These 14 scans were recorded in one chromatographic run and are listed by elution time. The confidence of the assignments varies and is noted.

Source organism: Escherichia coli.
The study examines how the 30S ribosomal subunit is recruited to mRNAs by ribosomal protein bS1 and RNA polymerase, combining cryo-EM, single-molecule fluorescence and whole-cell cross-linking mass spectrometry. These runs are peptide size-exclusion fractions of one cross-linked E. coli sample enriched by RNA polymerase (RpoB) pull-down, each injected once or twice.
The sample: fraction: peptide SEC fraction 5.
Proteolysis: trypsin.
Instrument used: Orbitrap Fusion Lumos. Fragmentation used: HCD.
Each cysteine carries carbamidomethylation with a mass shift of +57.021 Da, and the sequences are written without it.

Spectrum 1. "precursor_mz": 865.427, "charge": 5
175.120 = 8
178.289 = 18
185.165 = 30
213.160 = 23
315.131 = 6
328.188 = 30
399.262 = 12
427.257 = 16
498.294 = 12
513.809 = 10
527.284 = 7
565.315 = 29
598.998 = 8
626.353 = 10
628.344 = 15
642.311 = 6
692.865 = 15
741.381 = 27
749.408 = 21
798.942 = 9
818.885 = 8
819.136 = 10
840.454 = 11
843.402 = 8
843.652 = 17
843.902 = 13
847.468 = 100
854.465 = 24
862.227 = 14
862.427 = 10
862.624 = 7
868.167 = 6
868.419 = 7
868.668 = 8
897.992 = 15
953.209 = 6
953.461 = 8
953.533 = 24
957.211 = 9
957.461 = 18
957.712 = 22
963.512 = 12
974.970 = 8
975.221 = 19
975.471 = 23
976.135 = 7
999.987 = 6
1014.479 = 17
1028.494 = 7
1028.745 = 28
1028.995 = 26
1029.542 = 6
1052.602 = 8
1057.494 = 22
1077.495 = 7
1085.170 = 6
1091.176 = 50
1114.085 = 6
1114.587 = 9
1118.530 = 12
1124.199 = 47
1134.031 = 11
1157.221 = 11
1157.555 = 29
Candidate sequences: {"LVDVAQDLVVTEDDCGTHEGIMMTPVIEGGDVKE(me)PLRDR": "40%", "LVDVAQDLVVTEDDCGTHEGIMMTPVIEGGDVKEPLR(me)DR": "20%", "LVDVAQDLVVTEDDCGTHEGIMMTPVIEGGDVKEPLRD(me)R": "15%", "LVDVAQDLVVTEDDCGTHEGIMMTPVIEGGDVK(me)EPLRDR": "10%"}
The site of the modification is ambiguous.
Organism: Escherichia coli
Neutral mass: 4322.099 Da
Fragment assignments, taking the likeliest candidate:
175.120	y1
513.809	y8++
628.344	y11++
692.865	y12++
749.408	y13++
798.942	y14++
847.468	y15++
565.315	y15+++
897.992	y16++
598.998	y16+++
963.512	y17++
1114.085	y20++
976.135	y26+++
1014.479	y27+++
1057.494	y28+++
1091.176	y29+++
1124.199	y30+++
1157.221	y31+++
213.160	b2
328.188	b3
427.257	b4
498.294	b5
626.353	b6
741.381	b7
854.465	b8
953.533	b9
1052.602	b10
1077.495	b20++
1134.031	b21++
185.165	a2
399.262	a4
315.131	int(AQD)
1114.587	y20++ isotope
1157.555	y31+++ isotope

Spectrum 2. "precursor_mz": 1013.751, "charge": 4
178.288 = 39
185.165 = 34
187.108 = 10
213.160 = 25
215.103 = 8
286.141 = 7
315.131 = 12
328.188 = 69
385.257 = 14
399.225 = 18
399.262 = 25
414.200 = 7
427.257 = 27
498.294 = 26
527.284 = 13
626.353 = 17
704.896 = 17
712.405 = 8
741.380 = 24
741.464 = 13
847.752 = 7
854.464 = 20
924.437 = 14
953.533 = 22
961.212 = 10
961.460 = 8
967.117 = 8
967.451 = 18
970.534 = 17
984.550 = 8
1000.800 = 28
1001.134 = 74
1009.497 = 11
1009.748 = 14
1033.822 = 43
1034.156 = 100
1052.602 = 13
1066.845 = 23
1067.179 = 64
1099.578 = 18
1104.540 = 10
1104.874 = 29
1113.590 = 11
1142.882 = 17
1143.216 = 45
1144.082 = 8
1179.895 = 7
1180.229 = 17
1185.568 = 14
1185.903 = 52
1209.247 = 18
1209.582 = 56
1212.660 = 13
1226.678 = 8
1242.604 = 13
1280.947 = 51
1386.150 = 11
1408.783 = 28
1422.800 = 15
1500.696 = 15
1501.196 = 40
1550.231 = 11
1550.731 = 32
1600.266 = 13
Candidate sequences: {"LVDVAQDLVVTEDDCGTHE(me)GIMMTPVIEGGDVKEPLR": "15%", "LVDVAQDLVVTE(me)DDCGTHEGIMMTPVIEGGDVKEPLR": "15%", "LVDVAQDLVVTED(me)DCGTHEGIMMTPVIEGGDVKEPLR": "5%", "LVDVAQDLVVTEDD(me)CGTHEGIMMTPVIEGGDVKEPLR": "5%"}
The site of the modification is ambiguous.
Neutral mass: 4050.975 Da
Fragment assignments, taking the likeliest candidate:
385.257	y3
741.464	y6
970.534	y9
1099.578	y10
1212.660	y11
1408.783	y13
704.896	y13++
967.117	y26+++
1500.696	y27++
1000.800	y27+++
1550.231	y28++
1033.822	y28+++
1066.845	y29+++
1104.540	y30+++
1142.882	y31+++
1185.568	y32+++
1209.247	y33+++
213.160	b2
328.188	b3
427.257	b4
498.294	b5
626.353	b6
741.380	b7
854.464	b8
953.533	b9
1052.602	b10
1180.229	b33+++
185.165	a2
399.262	a4
1009.497	precursor-NH3++++
187.108	int(VD-CO)
215.103	int(VD)
286.141	int(DVA)
315.131	int(AQD)
399.225	int(VIEG)
414.200	int(DVAQ)
967.451	y26+++ isotope
1001.134	y27+++ isotope
1009.748	precursor-NH3++++ isotope
1034.156	y28+++ isotope
1067.179	y29+++ isotope
1104.874	y30+++ isotope
1143.216	y31+++ isotope
1185.903	y32+++ isotope
1209.582	y33+++ isotope
1501.196	y27++ isotope
1550.731	y28++ isotope

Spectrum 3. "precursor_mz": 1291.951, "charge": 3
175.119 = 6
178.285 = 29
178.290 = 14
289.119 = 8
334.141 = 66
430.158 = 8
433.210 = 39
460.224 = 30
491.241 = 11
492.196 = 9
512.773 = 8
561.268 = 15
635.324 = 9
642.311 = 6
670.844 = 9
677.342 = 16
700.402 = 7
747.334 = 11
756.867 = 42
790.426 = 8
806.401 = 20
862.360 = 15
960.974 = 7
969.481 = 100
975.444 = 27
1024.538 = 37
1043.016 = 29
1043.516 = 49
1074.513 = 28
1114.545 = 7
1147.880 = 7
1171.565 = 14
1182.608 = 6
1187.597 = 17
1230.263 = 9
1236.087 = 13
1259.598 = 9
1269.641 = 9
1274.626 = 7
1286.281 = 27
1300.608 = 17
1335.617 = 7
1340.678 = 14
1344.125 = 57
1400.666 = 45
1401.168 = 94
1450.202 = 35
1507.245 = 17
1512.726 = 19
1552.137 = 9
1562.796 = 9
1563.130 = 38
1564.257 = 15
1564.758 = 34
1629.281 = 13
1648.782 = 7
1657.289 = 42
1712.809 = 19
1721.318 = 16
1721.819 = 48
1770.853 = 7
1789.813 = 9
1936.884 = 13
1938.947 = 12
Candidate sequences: {"DAFVQGEDIVLSEENE(me)FPTQVGDASGTPHLSVGCVR": "90%"}
Organism: Escherichia coli
Neutral mass: 3872.831 Da
Fragment assignments:
175.119	y1
491.241	y4
677.342	y6
790.426	y7
1024.538	y9
512.773	y9++
1182.608	y11
1269.641	y12
635.324	y12++
1340.678	y13
670.844	y13++
1512.726	y15
756.867	y15++
806.401	y16++
969.481	y19++
1043.016	y20++
1114.545	y21++
1171.565	y22++
1236.087	y23++
1300.608	y24++
1344.125	y25++
1400.666	y26++
1450.202	y27++
1564.257	y29++
1657.289	y31++
1721.318	y32++
1770.853	y33++
334.141	b3
433.210	b4
561.268	b5
747.334	b7
862.360	b8
975.444	b9
1074.513	b10
1187.597	b11
1274.626	b12
1789.813	b16
1936.884	b17
960.974	y19-NH3++
1335.617	y25-NH3++
1648.782	y31-NH3++
1712.809	y32-NH3++
1286.281	precursor-NH3+++
430.158	int(QGED)
1043.516	y20++ isotope
1401.168	y26++ isotope
1564.758	y29++ isotope
1721.819	y32++ isotope

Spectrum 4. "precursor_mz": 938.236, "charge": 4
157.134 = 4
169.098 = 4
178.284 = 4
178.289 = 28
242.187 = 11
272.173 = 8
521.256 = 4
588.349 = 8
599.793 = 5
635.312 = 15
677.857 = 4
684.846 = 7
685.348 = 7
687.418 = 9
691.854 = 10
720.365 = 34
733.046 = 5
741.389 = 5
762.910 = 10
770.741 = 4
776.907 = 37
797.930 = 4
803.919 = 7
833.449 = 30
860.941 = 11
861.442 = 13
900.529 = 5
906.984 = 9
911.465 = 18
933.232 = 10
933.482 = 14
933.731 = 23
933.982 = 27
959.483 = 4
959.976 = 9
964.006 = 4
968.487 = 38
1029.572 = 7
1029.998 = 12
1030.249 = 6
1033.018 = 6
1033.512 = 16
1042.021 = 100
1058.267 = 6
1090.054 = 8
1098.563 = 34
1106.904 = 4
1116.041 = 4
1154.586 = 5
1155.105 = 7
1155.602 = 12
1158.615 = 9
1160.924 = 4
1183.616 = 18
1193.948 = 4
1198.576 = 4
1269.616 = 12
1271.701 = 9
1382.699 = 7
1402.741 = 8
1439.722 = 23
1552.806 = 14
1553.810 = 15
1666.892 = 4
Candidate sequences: {"APVYTVTHGDIDLGLLFNTNGFMLEENVVSTKPR with an M+2 precursor": "99%"}
Organism: Escherichia coli
Neutral mass: 3748.915 Da (M+2 peak)
Fragment assignments:
272.173	y2
588.349	y5
687.418	y6
900.529	y8
1029.572	y9
1158.615	y10
1271.701	y11
1402.741	y12
803.919	y14++
860.941	y15++
911.465	y16++
968.487	y17++
1042.021	y18++
1098.563	y19++
1155.105	y20++
1183.616	y21++
1160.924	y31+++
1193.948	y32+++
169.098	b2
521.256	b10++
1154.586	b11
1269.616	b12
635.312	b12++
1382.699	b13
691.854	b13++
1439.722	b14
720.365	b14++
1552.806	b15
776.907	b15++
833.449	b16++
906.984	b17++
964.006	b18++
959.483	y17-H2O++
959.976	y17-NH3++
1033.018	y18-H2O++
1033.512	y18-NH3++
1090.054	y19-NH3++
933.232	precursor-H2O++++
933.482	precursor-NH3++++
861.442	y15++ isotope
933.731	precursor-NH3++++ isotope
933.982	precursor-NH3++++ 2nd isotope
1155.602	y20++ isotope
1553.810	b15 isotope

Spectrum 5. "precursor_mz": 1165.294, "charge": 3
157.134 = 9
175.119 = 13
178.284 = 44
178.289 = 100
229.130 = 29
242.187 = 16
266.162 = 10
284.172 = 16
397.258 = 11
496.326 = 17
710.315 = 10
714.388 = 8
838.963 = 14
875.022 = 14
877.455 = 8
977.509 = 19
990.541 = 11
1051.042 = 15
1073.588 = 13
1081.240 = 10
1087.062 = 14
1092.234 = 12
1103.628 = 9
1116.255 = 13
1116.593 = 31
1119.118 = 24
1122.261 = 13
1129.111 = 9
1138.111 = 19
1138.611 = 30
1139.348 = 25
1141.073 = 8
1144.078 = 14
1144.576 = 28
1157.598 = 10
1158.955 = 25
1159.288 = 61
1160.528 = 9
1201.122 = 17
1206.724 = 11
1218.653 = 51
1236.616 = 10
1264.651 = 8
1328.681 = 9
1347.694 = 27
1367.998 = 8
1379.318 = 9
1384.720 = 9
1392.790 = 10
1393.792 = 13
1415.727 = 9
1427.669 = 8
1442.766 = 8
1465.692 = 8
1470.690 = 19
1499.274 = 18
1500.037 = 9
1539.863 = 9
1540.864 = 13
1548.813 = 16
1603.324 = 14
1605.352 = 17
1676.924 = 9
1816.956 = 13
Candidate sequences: {"RGTGQTLYILDEPTTGLHFADIQQLLDVLHK with an M+1 precursor": "99%"}
Organism: Escherichia coli
Neutral mass: 3492.860 Da (M+1 peak)
Fragment assignments:
284.172	y2
397.258	y3
496.326	y4
1206.724	y10
1392.790	y12
1539.863	y13
1676.924	y14
838.963	y14++
1073.588	y19++
1138.111	y20++
714.388	b7
877.455	b8
990.541	b9
1103.628	b10
1218.653	b11
1347.694	b12
1816.956	b17
977.509	b18++
1051.042	b19++
1144.078	b21++
1264.651	b23++
1328.681	b24++
1499.274	b27++
1548.813	b28++
1605.352	b29++
266.162	y2-H2O
1129.111	y20-H2O++
1158.955	precursor-H2O+++
1159.288	precursor-NH3+++
1138.611	y20++ isotope
1144.576	b21++ isotope
1393.792	y12 isotope
1540.864	y13 isotope

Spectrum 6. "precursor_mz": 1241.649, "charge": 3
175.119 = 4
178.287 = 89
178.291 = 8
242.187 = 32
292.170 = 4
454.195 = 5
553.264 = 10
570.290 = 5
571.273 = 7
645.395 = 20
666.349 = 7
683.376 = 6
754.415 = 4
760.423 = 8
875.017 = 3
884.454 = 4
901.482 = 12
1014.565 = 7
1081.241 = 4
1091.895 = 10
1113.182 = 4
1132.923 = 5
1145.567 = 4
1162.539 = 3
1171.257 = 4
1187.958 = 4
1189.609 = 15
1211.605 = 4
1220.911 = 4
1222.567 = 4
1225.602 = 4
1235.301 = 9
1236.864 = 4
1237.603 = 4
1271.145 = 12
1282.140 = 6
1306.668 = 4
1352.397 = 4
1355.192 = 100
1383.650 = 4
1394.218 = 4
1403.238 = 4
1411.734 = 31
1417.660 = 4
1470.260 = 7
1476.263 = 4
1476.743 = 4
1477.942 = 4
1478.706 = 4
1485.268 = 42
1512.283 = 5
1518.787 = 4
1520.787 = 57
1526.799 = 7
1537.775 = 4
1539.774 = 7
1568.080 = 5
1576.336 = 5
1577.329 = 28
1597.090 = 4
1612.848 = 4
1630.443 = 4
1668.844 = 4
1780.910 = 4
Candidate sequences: {"LVDNGAIAFIPAPFLHAVRDELVCSQEN(deam)GTVQIK": "90%"}
Organism: Escherichia coli
Neutral mass: 3721.925 Da
Fragment assignments:
645.395	y6
760.423	y7
1476.743	y13
1271.145	y22++
1306.668	y23++
1355.192	y24++
1411.734	y25++
1485.268	y26++
1520.787	y27++
1577.329	y28++
1612.848	y29++
570.290	b6
683.376	b7
754.415	b8
901.482	b9
1014.565	b10
1539.774	b28++
242.187	y2-H2O
1476.263	y26-H2O++
1512.283	y27-NH3++
553.264	b6-NH3
666.349	b7-NH3
884.454	b9-NH3

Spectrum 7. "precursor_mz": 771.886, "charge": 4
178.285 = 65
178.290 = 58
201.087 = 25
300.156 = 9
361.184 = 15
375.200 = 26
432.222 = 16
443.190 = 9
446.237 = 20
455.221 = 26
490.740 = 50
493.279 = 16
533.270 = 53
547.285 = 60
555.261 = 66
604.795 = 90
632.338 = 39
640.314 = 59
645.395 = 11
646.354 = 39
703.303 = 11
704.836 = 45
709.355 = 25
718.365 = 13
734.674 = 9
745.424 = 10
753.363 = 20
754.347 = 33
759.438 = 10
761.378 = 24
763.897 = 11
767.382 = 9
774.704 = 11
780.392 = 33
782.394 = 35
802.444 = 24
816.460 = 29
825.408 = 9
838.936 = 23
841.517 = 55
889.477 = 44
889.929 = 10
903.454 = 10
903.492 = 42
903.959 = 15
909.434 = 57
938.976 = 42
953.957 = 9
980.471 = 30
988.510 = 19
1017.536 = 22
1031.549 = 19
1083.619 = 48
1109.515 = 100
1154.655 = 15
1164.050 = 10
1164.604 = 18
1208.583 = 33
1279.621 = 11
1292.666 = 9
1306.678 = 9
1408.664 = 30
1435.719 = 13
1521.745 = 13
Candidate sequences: {"HEIISEAEAEVAEIQE(me)QFQSGLVTAGER": "55%", "HEIISEAEAEVAEIQEQFQSGLVTAGE(me)R": "25%"}
The site of the modification is ambiguous.
Neutral mass: 3083.515 Da
Fragment assignments, taking the likeliest candidate:
361.184	y3
432.222	y4
533.270	y5
632.338	y6
745.424	y7
802.444	y8
889.477	y9
1017.536	y10
1164.604	y11
1292.666	y12
1435.719	y13
718.365	y13++
782.394	y14++
838.936	y15++
903.454	y16++
938.976	y17++
988.510	y18++
493.279	b4
709.355	b6
780.392	b7
909.434	b8
455.221	b8++
980.471	b9
490.740	b9++
1109.515	b10
555.261	b10++
1208.583	b11
604.795	b11++
1279.621	b12
640.314	b12++
1408.664	b13
704.836	b13++
1521.745	b14
761.378	b14++
825.408	b15++
767.382	precursor-H2O++++
201.087	int(EA)
300.156	int(AEV)
903.959	y16++ isotope

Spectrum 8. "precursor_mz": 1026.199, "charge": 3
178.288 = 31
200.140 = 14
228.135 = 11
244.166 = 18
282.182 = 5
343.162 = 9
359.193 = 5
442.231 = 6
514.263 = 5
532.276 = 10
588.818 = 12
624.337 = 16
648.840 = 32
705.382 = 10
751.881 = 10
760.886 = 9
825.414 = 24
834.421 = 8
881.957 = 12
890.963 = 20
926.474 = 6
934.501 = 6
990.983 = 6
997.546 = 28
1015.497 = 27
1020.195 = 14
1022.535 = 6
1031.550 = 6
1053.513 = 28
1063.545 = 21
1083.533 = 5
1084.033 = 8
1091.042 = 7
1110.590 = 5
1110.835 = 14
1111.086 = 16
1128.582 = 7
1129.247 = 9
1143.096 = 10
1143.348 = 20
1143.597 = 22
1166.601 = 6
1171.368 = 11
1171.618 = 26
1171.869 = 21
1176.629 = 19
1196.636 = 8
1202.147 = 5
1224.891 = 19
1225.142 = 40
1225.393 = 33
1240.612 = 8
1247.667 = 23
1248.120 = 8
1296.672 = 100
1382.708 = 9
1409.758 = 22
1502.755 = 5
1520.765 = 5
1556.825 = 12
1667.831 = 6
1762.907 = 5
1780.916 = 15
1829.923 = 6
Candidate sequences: {"HPLAVSSLEELAN(deam)GTFLPAIGEIDELDPK": "85%"}
Organism: Escherichia coli
Neutral mass: 3075.575 Da
Fragment assignments:
244.166	y2
359.193	y3
1015.497	y9
1128.582	y10
1296.672	y12
648.840	y12++
1409.758	y13
705.382	y13++
1556.825	y14
1829.923	y17
934.501	b9
1063.545	b10
532.276	b10++
1176.629	b11
588.818	b11++
1247.667	b12
624.337	b12++
1520.765	b15
760.886	b15++
1667.831	b16
834.421	b16++
1780.916	b17
890.963	b17++
1031.550	b20++
1502.755	b15-H2O
751.881	b15-H2O++
825.414	b16-H2O++
1762.907	b17-H2O
881.957	b17-H2O++
1022.535	b20-H2O++
1020.195	precursor-H2O+++
282.182	int(PLA)

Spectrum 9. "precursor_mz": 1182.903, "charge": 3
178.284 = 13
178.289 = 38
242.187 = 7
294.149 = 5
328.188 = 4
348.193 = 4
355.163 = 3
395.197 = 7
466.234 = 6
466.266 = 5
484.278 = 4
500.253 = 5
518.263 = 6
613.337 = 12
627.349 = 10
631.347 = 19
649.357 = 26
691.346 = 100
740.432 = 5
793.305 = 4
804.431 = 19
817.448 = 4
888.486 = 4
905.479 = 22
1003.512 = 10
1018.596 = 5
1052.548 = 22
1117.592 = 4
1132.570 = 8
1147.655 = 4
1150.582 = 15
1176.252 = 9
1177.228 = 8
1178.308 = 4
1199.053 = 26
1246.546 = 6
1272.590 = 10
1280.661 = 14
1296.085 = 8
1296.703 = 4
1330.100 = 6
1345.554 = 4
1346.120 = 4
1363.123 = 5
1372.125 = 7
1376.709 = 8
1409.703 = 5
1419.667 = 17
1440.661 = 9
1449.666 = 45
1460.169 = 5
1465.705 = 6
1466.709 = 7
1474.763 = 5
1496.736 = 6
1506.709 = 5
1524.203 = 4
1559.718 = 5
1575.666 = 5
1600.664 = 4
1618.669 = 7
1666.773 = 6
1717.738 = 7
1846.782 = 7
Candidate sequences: {"FSLSTLPAADFPNLDDW(diox)QSEVEFTLPQATM(ox)K": "85%"}
Organism: Escherichia coli
Neutral mass: 3545.687 Da
Fragment assignments:
294.149	y2
395.197	y3
466.234	y4
691.346	y6
804.431	y7
905.479	y8
1052.548	y9
1280.661	y11
1409.703	y12
1496.736	y13
1199.053	y20++
1272.590	y21++
1330.100	y22++
1449.666	y25++
348.193	b3
649.357	b6
817.448	b8
888.486	b9
1003.512	b10
1150.582	b11
1474.763	b14
627.349	y6-CH4SO
740.432	y7-CH4SO
1117.592	y10-CH4SO
1440.661	y25-H2O++
518.263	b5-H2O
631.347	b6-H2O
1132.570	b11-H2O
1177.228	precursor-NH3+++
355.163	int(PAAD)

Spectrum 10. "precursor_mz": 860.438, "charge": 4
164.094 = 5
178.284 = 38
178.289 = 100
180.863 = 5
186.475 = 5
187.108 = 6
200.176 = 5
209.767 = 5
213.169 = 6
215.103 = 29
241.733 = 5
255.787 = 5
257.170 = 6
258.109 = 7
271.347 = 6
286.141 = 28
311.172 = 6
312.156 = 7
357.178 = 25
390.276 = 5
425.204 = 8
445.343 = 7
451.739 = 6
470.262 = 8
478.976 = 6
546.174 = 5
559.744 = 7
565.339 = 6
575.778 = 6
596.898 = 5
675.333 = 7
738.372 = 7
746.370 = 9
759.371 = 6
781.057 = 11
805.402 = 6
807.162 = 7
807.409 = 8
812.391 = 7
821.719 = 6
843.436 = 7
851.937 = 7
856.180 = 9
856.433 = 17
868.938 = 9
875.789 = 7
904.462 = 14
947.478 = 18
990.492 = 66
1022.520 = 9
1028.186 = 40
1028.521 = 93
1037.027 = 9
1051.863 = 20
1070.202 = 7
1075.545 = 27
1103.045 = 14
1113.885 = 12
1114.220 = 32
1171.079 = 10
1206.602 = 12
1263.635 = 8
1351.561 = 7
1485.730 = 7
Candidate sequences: {"VDAAIEESVIAHMNE(me)LLIALSDDAELSREDR": "35%"}
Neutral mass: 3437.723 Da
Fragment assignments:
851.937	y15++
1037.027	y18++
1171.079	y20++
781.057	y20+++
1206.602	y21++
947.478	y25+++
990.492	y26+++
1028.186	y27+++
1051.863	y28+++
1075.545	y29+++
1113.885	y30+++
215.103	b2
286.141	b3
357.178	b4
470.262	b5
812.391	b15++
868.938	b16++
1028.521	y18-NH3++
187.108	a2
856.180	precursor-NH3++++
258.109	int(NE(me))
856.433	precursor-NH3++++ isotope
1114.220	y30+++ isotope

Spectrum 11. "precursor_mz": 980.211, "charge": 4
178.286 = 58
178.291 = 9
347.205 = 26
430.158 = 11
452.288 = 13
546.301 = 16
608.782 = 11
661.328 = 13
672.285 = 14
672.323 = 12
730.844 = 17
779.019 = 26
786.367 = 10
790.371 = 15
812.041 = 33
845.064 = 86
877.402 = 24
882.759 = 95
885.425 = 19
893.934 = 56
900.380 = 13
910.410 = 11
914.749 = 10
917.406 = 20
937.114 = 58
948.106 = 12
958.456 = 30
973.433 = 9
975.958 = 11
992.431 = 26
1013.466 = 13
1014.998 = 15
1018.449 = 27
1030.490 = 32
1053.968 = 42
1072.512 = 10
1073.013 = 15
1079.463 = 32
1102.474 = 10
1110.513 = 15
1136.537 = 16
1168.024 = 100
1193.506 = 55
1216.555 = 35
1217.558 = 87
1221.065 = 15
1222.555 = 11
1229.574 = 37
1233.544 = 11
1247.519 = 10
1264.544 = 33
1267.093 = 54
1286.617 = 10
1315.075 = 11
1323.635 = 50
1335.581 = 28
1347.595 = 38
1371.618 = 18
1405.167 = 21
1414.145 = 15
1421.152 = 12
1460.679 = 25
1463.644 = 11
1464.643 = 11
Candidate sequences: {"LSNDELNMLGEMIGEQDIEPLLQAANSDSEDAQSAR(me)": "85%"}
Organism: Escherichia coli
Neutral mass: 3916.815 Da
Fragment assignments:
347.205	y3
546.301	y5
661.328	y6
790.371	y7
877.402	y8
992.431	y9
1079.463	y10
1193.506	y11
1264.544	y12
1335.581	y13
1463.644	y14
893.934	y17++
958.456	y18++
1014.998	y19++
1072.512	y20++
1136.537	y21++
1229.574	y23++
672.323	b6
786.367	b7
917.406	b8
1030.490	b9
1216.555	b11
1347.595	b12
1460.679	b13
1247.519	y12-NH3
885.425	y17-NH3++
1221.065	y23-NH3++
900.380	b8-NH3
1013.466	b9-NH3
975.958	precursor-NH3++++
430.158	int(GEQD)
452.288	int(PLLQ)
1073.013	y20++ isotope
1464.643	y14 isotope

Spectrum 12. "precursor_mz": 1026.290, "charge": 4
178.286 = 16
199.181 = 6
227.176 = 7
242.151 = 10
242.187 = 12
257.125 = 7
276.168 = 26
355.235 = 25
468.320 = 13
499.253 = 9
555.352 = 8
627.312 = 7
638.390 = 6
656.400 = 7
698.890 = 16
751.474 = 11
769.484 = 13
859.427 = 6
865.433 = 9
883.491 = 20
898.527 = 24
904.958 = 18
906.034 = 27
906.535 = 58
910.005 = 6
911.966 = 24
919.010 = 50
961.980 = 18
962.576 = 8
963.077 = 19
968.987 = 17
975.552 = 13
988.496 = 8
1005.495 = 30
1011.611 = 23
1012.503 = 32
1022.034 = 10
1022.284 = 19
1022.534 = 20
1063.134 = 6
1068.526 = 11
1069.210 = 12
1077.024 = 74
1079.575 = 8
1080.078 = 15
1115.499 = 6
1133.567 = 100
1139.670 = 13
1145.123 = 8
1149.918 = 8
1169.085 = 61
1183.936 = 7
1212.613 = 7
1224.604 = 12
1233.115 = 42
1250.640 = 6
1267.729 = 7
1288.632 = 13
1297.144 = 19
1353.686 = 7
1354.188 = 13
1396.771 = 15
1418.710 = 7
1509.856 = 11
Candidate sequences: {"LLQLSTLELQQELQQALE(me)SNPLLEQIDTHEEIDTR": "40%", "LLQLSTLELQQELQQALESNPLLE(me)QIDTHEEIDTR": "40%"}
The site of the modification is ambiguous.
Neutral mass: 4101.131 Da
Fragment assignments, taking the likeliest candidate:
276.168	y2
1115.499	y9
904.958	y15++
961.980	y16++
1005.495	y17++
1077.024	y18++
1133.567	y19++
1169.085	y20++
1233.115	y21++
1297.144	y22++
1353.686	y23++
988.496	y25+++
227.176	b2
355.235	b3
468.320	b4
555.352	b5
656.400	b6
769.484	b7
898.527	b8
1011.611	b9
1139.670	b10
1267.729	b11
1396.771	b12
1509.856	b13
1224.604	y21-NH3++
1288.632	y22-NH3++
638.390	b6-H2O
751.474	b7-H2O
199.181	a2
1022.034	precursor-NH3++++
242.151	int(LQ)
257.125	int(QQ)
499.253	int(ELQQ)
1022.284	precursor-NH3++++ isotope
1022.534	precursor-NH3++++ 2nd isotope
1354.188	y23++ isotope

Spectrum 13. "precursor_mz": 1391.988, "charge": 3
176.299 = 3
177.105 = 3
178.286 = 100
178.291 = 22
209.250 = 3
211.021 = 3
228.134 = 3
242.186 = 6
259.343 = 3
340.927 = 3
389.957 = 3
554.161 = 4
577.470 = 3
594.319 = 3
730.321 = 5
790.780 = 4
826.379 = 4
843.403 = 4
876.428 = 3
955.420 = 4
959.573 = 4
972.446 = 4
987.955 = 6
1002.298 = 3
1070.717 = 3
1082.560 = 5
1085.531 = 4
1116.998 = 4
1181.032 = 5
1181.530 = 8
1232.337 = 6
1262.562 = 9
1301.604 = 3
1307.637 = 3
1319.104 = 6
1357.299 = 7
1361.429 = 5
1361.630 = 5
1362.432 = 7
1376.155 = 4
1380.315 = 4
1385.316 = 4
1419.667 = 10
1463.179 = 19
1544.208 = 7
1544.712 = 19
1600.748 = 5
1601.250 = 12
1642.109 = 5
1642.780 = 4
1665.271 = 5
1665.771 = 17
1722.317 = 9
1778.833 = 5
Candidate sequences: {"LNEQMNLELYSSLLYQQMSAWCSYHTFEGAAAFLR with an M+2 precursor": "90%"}
Organism: Escherichia coli
Neutral mass: 4172.942 Da (M+2 peak)
Fragment assignments:
1082.560	y10
1116.998	y19++
1181.032	y20++
1262.562	y21++
1319.104	y22++
1544.208	y26++
1600.748	y27++
1665.271	y28++
1778.833	y30++
228.134	b2
730.321	b6
843.403	b7
972.446	b8
1085.531	b9
826.379	b7-NH3
955.420	b8-NH3
1385.316	precursor-H2O+++
1181.530	y20++ isotope
1544.712	y26++ isotope
1601.250	y27++ isotope
1665.771	y28++ isotope

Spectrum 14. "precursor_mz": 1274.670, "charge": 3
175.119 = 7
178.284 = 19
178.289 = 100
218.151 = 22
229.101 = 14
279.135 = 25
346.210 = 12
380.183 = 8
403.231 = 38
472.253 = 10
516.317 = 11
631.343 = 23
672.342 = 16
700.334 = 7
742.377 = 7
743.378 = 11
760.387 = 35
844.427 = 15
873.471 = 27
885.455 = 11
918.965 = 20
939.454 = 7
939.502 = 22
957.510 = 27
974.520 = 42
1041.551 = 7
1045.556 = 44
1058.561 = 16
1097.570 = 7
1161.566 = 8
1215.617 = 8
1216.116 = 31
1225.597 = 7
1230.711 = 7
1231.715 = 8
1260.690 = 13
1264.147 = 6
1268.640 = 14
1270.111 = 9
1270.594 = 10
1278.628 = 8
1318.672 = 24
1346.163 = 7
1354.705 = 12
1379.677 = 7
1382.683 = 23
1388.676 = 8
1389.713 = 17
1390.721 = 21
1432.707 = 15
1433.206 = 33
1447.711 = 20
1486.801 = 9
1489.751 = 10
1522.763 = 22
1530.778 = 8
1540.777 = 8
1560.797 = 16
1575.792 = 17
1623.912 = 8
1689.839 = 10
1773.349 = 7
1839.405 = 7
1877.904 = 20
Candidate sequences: {"KAMLQDIATLTGGTVISEEIGM(ox)ELEKATLEDLGQAK with an M+2 precursor": "45%", "KAM(ox)LQDIATLTGGTVISEEIGMELEKATLEDLGQAK with an M+2 precursor": "45%"}
The site of the modification is ambiguous.
Organism: Escherichia coli
Neutral mass: 3820.988 Da (M+2 peak)
Fragment assignments, taking the likeliest candidate:
218.151	y2
346.210	y3
403.231	y4
516.317	y5
631.343	y6
760.387	y7
873.471	y8
974.520	y9
1045.556	y10
742.377	y7-H2O
743.378	y7-H2O isotope